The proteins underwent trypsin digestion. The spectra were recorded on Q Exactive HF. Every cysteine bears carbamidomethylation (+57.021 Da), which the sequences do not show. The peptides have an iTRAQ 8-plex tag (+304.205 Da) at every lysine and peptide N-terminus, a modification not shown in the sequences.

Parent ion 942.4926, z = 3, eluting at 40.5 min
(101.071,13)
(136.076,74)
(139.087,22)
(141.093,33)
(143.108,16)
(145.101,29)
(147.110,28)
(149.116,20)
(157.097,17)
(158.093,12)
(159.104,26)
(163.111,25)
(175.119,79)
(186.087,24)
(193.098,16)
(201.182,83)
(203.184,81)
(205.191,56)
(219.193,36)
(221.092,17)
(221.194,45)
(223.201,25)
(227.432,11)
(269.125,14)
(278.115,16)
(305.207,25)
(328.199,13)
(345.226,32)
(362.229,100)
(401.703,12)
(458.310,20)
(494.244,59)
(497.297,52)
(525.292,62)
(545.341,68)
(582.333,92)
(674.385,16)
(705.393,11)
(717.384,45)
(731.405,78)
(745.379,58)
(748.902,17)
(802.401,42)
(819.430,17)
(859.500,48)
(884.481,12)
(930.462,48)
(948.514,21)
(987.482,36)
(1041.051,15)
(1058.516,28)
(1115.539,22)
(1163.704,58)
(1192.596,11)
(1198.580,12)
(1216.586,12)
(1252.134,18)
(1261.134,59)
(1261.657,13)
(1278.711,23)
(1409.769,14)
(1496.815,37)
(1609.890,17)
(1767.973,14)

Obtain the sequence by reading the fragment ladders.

For the precursor at m/z 942.4926 in charge state 3+, the neutral mass is 2824.456 Da.

y series (read from the C-terminus; start 19.018, water plus a proton):
y1 175.119: +156.101 = R
y3 345.226: +170.107 = a gap that fits A + V, or G + L/I (order open)
y4 458.310: +113.084 = L/I
y5 545.341: +87.031 = S
y6 674.385: +129.044 = E
y7 731.405: +57.020 = G
y8 1163.704: +432.299 = K(+304.21)
y9 1278.711: +115.007 = D
y10 1409.769: +131.058 = M
y11 1496.815: +87.046 = S
y12 1609.890: +113.075 = L/I
y14 1767.973: +158.083 = a gap that fits A + S, or G + T (order open)
Spacing between the final y ion and MH+: 1057.49 = a gap, left open

b series | from N-terminus | start H+ (1.007):
b1 362.229: +361.222 = G with the terminal +304.21
b2 525.292: +163.063 = Y
b4 745.379: +220.087 = a gap that fits G + Y (order open)
b5 802.401: +57.022 = G
b6 930.462: +128.061 = Q
b7 987.482: +57.020 = G
b8 1058.516: +71.034 = A
b9 1115.539: +57.023 = G
b10 1216.586: +101.047 = T

Combined: GY[220.087]GQGAGTLSMDKGESL[170.107]R. These steps give only the mass of each gap. Read L as L or I.

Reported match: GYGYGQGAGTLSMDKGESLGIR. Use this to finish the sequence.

The gap of 220.087 is GY, calculated 220.085.
The gap of 170.107 is GI, calculated 170.106.
Total: 2824.464 Da calculated, 2824.456 Da from the precursor.

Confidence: 0.99
Matched peaks:
175.12 → y(1)
345.23 → y(3)
458.31 → y(4)
545.34 → y(5)
674.39 → y(6)
731.41 → y(7)
1163.70 → y(8)
1278.71 → y(9)
1409.77 → y(10)
705.39 → y(10)++
1496.82 → y(11)
748.90 → y(11)++
1609.89 → y(12)
1767.97 → y(14)
884.48 → y(14)++
948.51 → y(16)++
1041.05 → y(18)++
362.23 → b(1)
525.29 → b(2)
745.38 → b(4)
802.40 → b(5)
930.46 → b(6)
987.48 → b(7)
1058.52 → b(8)
1115.54 → b(9)
1216.59 → b(10)
158.09 → y(1)-NH3
328.20 → y(3)-NH3
1198.58 → b(10)-H2O
1261.13 → b(20)-NH3++
497.30 → a(2)
717.38 → a(4)
186.09 → int. GQ
193.10 → int. YG-CO
221.09 → int. YG
278.12 → int. GYG
101.07 → immonium Q
136.08 → immonium Y